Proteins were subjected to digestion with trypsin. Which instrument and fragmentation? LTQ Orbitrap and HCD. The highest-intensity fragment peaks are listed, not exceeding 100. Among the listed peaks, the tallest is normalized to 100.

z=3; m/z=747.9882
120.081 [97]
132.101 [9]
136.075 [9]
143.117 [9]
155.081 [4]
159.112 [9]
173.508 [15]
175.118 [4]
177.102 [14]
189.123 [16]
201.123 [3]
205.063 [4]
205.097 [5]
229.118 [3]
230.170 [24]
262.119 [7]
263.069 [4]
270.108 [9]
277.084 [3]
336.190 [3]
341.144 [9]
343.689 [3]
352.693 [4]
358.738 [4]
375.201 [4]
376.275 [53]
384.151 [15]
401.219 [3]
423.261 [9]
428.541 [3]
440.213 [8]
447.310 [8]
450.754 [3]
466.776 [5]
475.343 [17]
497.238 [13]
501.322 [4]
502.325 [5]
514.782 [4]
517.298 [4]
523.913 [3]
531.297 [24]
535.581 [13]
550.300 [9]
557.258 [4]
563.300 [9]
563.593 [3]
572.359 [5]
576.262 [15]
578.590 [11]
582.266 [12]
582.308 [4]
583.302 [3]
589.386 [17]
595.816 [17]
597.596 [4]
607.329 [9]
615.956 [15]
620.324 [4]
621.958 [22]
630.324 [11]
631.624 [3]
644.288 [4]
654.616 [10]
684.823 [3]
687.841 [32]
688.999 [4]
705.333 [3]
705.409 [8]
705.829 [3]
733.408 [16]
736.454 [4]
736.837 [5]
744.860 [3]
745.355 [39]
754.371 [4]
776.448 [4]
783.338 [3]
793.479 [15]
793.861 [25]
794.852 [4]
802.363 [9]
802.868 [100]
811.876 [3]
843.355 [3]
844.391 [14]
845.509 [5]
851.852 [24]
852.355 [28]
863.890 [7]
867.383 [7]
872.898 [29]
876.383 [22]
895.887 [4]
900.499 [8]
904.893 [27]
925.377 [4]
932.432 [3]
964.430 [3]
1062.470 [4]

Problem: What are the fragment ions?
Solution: 132.10 y(1); 189.12 y(2); 336.19 y(3); 358.74 b(2)^2; 845.51 b(3); 423.26 b(3)^2; 466.78 b(4)^2; 531.30 b(5)^2; 595.82 b(6)^2; 736.84 b(8)^2; 851.85 b(10)^2; 925.38 b(11)^2; 375.20 y(4)-H2O; 630.32 b(7)-H3PO4^2; 687.84 b(8)-H3PO4^2; 745.36 b(9)-H3PO4^2; 802.87 b(10)-H3PO4^2; 843.36 b(10)-NH3^2; 876.38 b(11)-H3PO4^2; 904.89 b(12)-H3PO4^2; 177.10 internal GF-CO; 205.06 internal M(+15.99)G; 205.10 internal GF; 262.12 internal GFG; 263.07 internal DM(+15.99); 120.08 imm(F); 230.17 cleaved tag; 852.36 b(10)^2 13C

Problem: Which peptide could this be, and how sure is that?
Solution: (+229.16)-K(+229.16)EESEES(+79.97)DDDM(+15.99)GFGL
Certainty: high, 99%
Runners-up: none

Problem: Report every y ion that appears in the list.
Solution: y1, y2 and y3.